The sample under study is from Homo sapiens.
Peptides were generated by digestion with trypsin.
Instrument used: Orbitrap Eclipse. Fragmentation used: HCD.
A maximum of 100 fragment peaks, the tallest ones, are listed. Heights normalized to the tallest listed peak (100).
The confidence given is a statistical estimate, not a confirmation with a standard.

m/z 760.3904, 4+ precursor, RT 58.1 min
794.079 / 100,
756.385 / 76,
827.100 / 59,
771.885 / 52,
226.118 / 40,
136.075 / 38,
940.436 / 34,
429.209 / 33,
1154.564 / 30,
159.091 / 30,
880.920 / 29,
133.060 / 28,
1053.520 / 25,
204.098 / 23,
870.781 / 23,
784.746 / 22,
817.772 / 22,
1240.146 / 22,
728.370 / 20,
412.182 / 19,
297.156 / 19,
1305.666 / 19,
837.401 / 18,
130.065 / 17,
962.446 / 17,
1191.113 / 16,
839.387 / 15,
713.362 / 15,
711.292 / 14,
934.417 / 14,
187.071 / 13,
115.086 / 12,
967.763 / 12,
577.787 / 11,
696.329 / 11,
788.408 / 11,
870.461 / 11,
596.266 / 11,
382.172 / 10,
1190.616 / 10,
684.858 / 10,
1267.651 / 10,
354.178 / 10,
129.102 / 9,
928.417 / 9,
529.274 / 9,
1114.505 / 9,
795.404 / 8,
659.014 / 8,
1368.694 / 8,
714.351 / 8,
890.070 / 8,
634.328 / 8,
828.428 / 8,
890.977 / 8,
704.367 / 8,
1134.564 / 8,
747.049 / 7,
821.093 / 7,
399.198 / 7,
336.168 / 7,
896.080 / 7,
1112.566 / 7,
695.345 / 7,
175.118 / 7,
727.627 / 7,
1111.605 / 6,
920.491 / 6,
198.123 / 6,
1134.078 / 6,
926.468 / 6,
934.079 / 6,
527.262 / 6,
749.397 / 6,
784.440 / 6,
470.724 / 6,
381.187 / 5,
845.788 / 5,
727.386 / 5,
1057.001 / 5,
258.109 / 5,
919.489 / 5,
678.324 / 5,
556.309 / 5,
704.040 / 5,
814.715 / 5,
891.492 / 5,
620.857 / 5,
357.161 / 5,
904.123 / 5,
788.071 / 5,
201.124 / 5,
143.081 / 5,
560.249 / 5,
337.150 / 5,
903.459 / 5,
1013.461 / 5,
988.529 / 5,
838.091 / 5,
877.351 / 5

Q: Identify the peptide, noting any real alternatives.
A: RKEDLLDQLKQEGQVGHYELVMPQAN
Posterior probability: 99%

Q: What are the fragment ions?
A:
133.060,y1
136.075,imm. Y
187.071,y2-NH3
198.123,int PQ-CO
204.098,y2
226.118,int PQ
258.109,int QE
297.156,int PQA
357.161,int MPQ
412.182,y4-NH3
429.209,y4
529.274,b4
556.309,b9++
560.249,y5
659.014,b17+++
713.362,b18+++
756.385,b19+++
794.079,b20+++
827.100,b21+++
870.461,b7
870.781,b22+++
890.977,b15++
919.489,b16++
1111.605,b9
1134.078,b19++
1190.616,b20++
1191.113,b20++ 13C
1240.146,b21++
1305.666,b22++

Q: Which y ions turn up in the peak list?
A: y1, y2, y4 and y5.